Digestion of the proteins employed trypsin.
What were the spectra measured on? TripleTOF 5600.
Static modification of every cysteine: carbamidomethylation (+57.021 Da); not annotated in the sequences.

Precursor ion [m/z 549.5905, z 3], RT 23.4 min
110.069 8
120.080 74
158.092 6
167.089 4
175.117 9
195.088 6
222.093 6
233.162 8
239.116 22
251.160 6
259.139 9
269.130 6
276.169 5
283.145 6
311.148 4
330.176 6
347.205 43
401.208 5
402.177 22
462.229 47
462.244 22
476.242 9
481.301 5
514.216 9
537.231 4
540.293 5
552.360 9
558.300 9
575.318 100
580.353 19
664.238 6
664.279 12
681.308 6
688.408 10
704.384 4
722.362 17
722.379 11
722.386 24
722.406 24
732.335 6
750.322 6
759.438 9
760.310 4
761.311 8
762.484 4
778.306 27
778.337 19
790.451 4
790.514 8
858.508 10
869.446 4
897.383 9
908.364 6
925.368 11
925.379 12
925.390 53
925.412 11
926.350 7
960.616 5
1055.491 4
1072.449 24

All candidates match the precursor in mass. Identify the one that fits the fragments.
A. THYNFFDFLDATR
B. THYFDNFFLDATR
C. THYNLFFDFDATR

B - THYFDNFFLDATR. How many b and y ions match? 10 for A, 13 for B and 6 for C.

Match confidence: 99%
Fragment assignments: 110.069 (Imm-H) | 120.080 (Imm-F) | 158.092 (y1-NH3) | 175.117 (y1) | 239.116 (b2) | 259.139 (y2-NH3) | 276.169 (y2) | 330.176 (y3-NH3) | 347.205 (y3) | 401.208 (int. LDAT) | 402.177 (b3) | 462.229 (y4) | 558.300 (y5-NH3) | 575.318 (y5) | 664.279 (b5) | 704.384 (y6-H2O) | 722.386 (y6) | 750.322 (a6) | 760.310 (b6-H2O) | 761.311 (b6-NH3) | 778.306 (b6) | 869.446 (y7) | 897.383 (a7) | 908.364 (b7-NH3) | 925.379 (b7) | 1072.449 (b8)